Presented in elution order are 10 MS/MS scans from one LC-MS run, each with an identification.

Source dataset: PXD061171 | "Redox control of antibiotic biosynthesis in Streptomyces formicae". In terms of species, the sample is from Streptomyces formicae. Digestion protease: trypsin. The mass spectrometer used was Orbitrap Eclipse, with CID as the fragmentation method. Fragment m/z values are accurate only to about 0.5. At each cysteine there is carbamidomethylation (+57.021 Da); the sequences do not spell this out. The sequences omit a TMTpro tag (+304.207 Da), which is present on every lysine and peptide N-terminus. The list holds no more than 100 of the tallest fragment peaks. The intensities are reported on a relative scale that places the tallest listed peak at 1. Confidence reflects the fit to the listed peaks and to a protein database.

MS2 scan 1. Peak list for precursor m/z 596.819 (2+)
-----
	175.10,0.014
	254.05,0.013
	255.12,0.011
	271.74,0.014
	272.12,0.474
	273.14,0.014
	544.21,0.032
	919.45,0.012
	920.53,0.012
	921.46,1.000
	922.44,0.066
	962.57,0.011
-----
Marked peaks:
ion	m/z
y1	175.10
y2	272.12
b5	921.46
b5 isotope	922.44
Peptide: CEVIDPR
Confidence: 90%
Other candidates: none

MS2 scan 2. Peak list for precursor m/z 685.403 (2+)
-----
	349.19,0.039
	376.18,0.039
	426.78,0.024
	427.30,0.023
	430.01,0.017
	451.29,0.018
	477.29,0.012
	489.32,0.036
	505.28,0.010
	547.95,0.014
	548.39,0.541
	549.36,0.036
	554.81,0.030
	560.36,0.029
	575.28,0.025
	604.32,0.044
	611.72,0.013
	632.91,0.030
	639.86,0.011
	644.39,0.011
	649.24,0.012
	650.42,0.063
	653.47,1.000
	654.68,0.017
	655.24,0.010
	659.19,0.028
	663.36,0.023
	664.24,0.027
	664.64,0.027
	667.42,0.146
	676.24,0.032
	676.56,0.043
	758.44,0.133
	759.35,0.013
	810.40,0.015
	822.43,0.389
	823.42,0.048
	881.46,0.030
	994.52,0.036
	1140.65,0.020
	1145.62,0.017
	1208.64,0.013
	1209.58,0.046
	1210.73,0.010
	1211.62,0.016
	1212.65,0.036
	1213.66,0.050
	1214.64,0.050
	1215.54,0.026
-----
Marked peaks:
ion	m/z
y1	451.29
y2	548.39
y3	663.36
y5	881.46
y6	994.52
b1	376.18
b2	489.32
b3	560.36
b5	822.43
precursor-H2O(2+)	676.56
y2 isotope	549.36
b5 isotope	823.42
Peptide: ALAM(ox)DPK
Confidence: 99%
Other candidates: none

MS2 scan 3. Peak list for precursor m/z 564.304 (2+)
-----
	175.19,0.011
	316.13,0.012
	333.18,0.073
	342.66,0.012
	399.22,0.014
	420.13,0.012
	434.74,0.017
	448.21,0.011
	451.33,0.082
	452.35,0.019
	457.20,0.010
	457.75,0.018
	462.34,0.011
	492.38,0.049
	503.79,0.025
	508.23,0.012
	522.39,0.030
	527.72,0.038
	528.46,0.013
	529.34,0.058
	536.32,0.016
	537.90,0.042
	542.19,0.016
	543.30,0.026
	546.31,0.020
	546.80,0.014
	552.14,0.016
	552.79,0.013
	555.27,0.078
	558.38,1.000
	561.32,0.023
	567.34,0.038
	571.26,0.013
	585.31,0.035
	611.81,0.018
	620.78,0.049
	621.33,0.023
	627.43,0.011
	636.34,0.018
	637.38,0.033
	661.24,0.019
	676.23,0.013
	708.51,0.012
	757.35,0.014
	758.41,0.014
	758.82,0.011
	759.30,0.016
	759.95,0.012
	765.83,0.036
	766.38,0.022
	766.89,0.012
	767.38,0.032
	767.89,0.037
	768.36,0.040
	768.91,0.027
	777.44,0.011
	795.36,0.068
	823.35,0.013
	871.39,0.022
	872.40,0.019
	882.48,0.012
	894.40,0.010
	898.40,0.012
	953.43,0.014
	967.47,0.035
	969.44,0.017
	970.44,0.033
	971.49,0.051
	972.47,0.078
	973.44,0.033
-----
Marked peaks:
ion	m/z
y3	333.18
y5	561.32
b2	567.34
b4	795.36
y5-H2O	543.30
a4	767.38
precursor-H2O(2+)	555.27
Peptide: FDVESAR
Confidence: 90%
Other candidates: none

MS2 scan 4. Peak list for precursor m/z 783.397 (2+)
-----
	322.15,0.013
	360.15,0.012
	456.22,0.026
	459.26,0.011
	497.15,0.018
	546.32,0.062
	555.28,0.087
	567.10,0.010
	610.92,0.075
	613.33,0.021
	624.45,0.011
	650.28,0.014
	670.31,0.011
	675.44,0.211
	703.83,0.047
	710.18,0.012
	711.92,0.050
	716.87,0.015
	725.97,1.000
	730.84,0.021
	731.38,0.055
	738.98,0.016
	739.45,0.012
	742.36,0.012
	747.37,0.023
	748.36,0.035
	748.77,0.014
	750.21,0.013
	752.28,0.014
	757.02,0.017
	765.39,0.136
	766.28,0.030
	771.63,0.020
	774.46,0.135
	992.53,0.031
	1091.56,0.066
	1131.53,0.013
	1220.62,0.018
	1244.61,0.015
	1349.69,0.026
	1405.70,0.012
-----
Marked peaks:
ion	m/z
b7	992.53
b8	1091.56
b9	1220.62
b10	1349.69
b3-H2O	546.32
Peptide: STAVEAEVEETP
Confidence: 90%
Other candidates: none

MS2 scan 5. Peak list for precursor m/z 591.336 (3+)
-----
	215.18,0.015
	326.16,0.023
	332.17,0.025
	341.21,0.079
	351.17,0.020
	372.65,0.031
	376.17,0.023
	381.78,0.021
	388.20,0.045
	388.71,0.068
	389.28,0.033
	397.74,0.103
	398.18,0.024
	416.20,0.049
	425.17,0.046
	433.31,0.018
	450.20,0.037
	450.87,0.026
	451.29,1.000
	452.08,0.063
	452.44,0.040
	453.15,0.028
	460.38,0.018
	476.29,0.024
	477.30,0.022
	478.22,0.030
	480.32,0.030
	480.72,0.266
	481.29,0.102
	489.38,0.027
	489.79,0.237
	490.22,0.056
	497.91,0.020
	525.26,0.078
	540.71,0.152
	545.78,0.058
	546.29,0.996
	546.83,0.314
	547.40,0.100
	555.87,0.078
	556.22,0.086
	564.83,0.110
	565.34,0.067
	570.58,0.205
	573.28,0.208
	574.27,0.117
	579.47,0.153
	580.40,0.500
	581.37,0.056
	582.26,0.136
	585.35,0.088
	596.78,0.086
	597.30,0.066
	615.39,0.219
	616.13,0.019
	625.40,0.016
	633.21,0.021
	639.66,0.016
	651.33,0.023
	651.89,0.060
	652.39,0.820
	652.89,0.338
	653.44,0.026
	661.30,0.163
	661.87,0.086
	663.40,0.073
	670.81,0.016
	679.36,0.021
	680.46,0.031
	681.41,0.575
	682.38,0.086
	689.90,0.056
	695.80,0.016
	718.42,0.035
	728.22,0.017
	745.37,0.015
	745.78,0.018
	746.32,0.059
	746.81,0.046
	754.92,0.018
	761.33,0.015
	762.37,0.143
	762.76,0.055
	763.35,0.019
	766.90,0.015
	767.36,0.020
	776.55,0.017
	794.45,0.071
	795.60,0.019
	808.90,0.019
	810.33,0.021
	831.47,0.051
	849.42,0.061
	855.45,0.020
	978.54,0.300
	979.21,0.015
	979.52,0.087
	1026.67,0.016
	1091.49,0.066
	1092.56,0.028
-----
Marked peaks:
ion	m/z
y1	451.29
y2	580.40
y3	681.41
y3(2+)	341.21
y4	794.45
y4(2+)	397.74
y7(2+)	570.58
b1	376.17
b5	762.37
b5(2+)	381.78
b6	849.42
b7	978.54
b7(2+)	489.79
b9(2+)	596.78
b10(2+)	661.30
y3-H2O	663.40
b4-H2O	615.39
b6-H2O	831.47
b7-H2O(2+)	480.72
b10-H2O(2+)	652.39
b8(2+) or b3	546.29
precursor-H2O(3+)	585.35
y2 isotope	581.37
y3 isotope	682.38
y4 isotope	795.60
Peptide: AGLSESEITEK
Confidence: 99%
Other candidates: none

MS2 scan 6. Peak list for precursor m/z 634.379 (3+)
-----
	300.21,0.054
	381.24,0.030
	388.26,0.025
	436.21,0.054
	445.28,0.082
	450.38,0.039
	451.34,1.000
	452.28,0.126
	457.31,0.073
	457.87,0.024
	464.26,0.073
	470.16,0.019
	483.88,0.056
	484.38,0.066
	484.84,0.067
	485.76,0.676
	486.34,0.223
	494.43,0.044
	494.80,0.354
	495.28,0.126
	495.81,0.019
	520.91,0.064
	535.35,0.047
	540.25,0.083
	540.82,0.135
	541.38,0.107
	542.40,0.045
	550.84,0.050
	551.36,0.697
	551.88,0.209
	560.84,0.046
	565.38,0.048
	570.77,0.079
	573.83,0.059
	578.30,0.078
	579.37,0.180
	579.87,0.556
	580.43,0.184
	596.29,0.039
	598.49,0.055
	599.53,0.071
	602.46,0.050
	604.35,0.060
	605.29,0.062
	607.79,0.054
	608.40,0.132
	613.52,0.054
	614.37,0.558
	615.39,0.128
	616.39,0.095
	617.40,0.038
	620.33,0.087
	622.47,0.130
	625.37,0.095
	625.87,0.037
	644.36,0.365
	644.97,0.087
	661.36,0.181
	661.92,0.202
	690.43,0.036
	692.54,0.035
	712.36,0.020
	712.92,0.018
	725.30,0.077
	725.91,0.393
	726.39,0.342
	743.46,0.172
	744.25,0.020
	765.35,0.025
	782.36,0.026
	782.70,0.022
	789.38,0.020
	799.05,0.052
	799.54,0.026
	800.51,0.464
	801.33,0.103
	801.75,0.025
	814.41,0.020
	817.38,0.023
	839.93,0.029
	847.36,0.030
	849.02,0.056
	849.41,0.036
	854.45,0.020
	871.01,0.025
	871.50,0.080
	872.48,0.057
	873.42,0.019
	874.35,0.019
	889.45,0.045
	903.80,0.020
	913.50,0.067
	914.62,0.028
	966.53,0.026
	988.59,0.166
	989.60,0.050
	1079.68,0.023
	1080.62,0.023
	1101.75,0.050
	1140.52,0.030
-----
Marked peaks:
ion	m/z
y1	451.34
y2	614.37
y3	743.46
y4	800.51
y5	913.50
b3	620.33
b6	889.45
b6(2+)	445.28
b7	988.59
b7(2+)	494.80
b8	1101.75
b8(2+)	551.36
b9(2+)	579.87
b10(2+)	644.36
b11(2+)	725.91
b6-H2O	871.50
b7-H2O(2+)	485.76
y1 isotope	452.28
y2 isotope	615.39
y4 isotope	801.33
b6-H2O isotope	872.48
y5 isotope	914.62
b7 isotope	989.60
Peptide: LTTPATVLGEYK
Confidence: 99%
Other candidates: none

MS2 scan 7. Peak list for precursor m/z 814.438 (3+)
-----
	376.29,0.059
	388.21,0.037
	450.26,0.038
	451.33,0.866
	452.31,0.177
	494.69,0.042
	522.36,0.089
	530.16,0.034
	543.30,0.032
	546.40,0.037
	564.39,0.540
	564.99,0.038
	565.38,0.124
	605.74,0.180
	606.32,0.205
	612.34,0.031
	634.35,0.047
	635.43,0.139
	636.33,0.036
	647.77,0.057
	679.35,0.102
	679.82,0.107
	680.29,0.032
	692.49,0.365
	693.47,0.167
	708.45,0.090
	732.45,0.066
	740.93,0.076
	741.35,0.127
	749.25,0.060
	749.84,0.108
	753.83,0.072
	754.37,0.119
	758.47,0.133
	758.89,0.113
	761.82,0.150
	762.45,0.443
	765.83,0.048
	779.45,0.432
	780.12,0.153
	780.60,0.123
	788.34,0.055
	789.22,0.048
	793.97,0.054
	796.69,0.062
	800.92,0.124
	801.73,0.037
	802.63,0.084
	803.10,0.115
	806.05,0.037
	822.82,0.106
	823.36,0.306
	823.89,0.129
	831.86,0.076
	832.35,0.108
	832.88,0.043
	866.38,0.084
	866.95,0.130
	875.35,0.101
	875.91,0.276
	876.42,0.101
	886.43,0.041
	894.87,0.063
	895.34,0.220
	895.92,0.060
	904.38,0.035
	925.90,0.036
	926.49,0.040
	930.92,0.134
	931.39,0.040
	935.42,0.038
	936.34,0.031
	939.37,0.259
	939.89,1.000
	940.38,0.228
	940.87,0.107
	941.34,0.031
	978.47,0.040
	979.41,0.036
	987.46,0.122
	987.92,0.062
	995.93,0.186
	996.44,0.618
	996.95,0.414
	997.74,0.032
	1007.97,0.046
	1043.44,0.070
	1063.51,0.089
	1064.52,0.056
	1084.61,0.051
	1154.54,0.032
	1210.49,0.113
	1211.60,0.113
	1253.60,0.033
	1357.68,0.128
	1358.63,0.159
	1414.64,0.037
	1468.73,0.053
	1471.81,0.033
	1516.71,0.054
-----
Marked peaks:
ion	m/z
y1	451.33
y2	564.39
y3	635.43
y4	692.49
y5	779.45
y8	1084.61
y11(2+)	754.37
y14(2+)	925.90
b1	376.29
b7	935.42
b8	1063.51
b9	1210.49
b9(2+)	605.74
b10	1357.68
b10(2+)	679.82
b11	1414.64
b12(2+)	758.47
b13(2+)	832.35
b14(2+)	875.91
b16(2+)	939.89
b17(2+)	996.44
y2-H2O	546.40
y5-NH3	762.45
b13-H2O(2+)	823.36
b14-H2O(2+)	866.38
b15-H2O(2+)	894.87
y1 isotope	452.31
y3 isotope	636.33
y4 isotope	693.47
b8 isotope	1064.52
Peptide: ATGGQTDQFFGTFSGALK
Confidence: 99%
Other candidates: none

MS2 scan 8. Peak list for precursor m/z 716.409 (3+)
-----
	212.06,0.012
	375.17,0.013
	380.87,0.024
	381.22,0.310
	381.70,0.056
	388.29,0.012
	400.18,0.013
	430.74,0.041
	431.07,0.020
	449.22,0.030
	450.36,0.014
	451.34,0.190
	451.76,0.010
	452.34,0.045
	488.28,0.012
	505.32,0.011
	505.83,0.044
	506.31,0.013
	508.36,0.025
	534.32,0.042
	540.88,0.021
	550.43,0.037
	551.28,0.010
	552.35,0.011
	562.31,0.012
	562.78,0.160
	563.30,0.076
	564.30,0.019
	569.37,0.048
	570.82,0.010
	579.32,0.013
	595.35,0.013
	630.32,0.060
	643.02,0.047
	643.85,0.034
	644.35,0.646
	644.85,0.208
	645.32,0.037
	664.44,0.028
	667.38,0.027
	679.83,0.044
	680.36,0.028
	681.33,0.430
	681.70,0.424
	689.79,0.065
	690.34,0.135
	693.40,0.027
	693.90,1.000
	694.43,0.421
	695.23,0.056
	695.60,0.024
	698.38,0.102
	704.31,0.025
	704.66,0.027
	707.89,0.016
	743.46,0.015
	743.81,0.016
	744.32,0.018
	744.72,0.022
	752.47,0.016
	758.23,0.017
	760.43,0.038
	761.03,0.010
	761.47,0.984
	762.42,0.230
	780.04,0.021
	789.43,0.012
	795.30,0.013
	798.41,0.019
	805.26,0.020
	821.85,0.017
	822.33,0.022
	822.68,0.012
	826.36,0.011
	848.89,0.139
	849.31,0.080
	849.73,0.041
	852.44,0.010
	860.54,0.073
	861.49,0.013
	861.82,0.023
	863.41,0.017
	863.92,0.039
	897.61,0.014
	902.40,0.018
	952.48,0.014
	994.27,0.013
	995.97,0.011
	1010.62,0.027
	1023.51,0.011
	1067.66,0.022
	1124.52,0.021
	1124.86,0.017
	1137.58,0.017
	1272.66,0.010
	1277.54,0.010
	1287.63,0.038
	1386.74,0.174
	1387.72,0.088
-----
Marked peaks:
ion	m/z
y1	451.34
y2	550.43
y3	664.44
y4	761.47
y4(2+)	381.22
y5	860.54
y5(2+)	430.74
y7(2+)	540.88
y8(2+)	569.37
b6	1010.62
b7	1067.66
b7(2+)	534.32
b8	1124.52
b8(2+)	562.78
b9	1287.63
b9(2+)	644.35
b10	1386.74
b10(2+)	693.90
b13(2+)	848.89
y2 isotope	551.28
y4 isotope	762.42
y5 isotope	861.49
b10 isotope	1387.72
Peptide: YPFNALGGYVPNVK
Confidence: 99%
Other candidates: none

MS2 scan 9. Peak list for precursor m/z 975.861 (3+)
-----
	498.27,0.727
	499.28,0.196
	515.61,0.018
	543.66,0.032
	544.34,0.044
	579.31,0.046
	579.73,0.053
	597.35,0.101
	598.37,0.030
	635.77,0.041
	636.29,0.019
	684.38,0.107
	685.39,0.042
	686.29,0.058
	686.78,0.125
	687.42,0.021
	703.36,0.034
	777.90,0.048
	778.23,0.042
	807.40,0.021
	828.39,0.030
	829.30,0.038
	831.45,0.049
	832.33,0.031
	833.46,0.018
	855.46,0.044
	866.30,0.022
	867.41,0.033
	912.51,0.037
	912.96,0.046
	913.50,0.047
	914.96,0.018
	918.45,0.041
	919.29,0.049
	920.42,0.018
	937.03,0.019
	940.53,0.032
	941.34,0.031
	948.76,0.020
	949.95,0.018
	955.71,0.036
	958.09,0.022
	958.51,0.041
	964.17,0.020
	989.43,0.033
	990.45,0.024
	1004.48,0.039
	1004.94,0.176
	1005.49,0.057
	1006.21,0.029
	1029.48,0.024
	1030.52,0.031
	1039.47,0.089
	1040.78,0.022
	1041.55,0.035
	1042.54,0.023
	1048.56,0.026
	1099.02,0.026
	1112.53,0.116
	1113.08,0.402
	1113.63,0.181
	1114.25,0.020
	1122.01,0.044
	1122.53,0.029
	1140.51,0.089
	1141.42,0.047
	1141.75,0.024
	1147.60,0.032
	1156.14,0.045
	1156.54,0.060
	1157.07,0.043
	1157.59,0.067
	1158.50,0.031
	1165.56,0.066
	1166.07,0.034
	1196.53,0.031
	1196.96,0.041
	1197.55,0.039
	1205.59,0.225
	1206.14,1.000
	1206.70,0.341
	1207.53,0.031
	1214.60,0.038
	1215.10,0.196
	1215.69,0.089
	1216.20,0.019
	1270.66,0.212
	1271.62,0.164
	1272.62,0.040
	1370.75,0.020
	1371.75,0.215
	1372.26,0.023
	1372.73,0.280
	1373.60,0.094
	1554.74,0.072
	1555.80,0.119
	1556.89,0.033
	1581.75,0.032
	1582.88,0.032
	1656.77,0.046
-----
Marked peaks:
ion	m/z
y4	498.27
y5	597.35
y6	684.38
y7	831.45
y8	918.45
y9	989.43
y14	1554.74
y14(2+)	777.90
y19(2+)	1030.52
b4	703.36
b6	1029.48
b8	1157.59
b9	1270.66
b10	1371.75
b16(2+)	1004.94
b20(2+)	1215.10
b18-H2O(2+)	1113.08
b20-H2O(2+)	1206.14
y4 isotope	499.28
y5 isotope	598.37
y7 isotope	832.33
y9 isotope	990.45
b8 isotope	1158.50
b9 isotope	1271.62
Peptide: IVADYYGALTPINQLASFSVPEPR
Confidence: 99%
Other candidates: none

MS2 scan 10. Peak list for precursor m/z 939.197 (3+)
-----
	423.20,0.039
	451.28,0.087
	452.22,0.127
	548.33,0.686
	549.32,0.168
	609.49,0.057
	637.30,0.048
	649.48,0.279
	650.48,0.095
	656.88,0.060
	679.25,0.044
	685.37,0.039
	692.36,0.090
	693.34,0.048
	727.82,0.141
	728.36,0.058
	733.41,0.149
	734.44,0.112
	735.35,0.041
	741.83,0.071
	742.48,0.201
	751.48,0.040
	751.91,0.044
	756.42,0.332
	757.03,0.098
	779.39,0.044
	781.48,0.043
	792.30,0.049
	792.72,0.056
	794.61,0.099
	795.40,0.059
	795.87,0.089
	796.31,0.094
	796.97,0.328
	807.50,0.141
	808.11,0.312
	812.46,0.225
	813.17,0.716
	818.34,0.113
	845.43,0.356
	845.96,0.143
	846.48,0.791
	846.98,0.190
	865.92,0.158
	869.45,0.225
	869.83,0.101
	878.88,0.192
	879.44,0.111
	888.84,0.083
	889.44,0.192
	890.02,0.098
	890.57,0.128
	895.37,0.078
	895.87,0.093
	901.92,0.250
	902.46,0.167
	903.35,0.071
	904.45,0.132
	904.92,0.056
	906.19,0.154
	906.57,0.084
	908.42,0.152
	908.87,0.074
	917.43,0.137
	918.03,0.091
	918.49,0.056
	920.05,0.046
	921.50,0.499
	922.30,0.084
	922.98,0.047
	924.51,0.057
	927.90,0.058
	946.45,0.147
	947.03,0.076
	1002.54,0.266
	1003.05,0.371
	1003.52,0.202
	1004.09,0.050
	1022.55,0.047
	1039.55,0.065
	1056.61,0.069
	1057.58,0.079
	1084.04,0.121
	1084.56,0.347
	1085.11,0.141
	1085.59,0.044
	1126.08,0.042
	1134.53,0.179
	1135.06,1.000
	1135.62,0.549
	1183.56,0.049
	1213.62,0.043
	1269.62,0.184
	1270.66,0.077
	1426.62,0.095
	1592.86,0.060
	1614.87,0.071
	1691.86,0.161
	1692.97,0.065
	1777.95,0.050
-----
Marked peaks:
ion	m/z
y1	451.28
y2	548.33
y3	649.48
y4	812.46
y7	1039.55
y17(2+)	1135.62
b3	733.41
b6	1056.61
b11(2+)	807.50
b12(2+)	889.44
b13(2+)	917.43
b14(2+)	946.45
b15(2+)	1003.05
b16(2+)	1084.56
b17(2+)	1134.53
y7-NH3	1022.55
b9-H2O(2+)	685.37
b13-H2O(2+) or y5-NH3	908.42
y2 isotope	549.32
y3 isotope	650.48
Peptide: ELWPLIDESLLYGGLYTPK
Confidence: 90%
Other candidates: none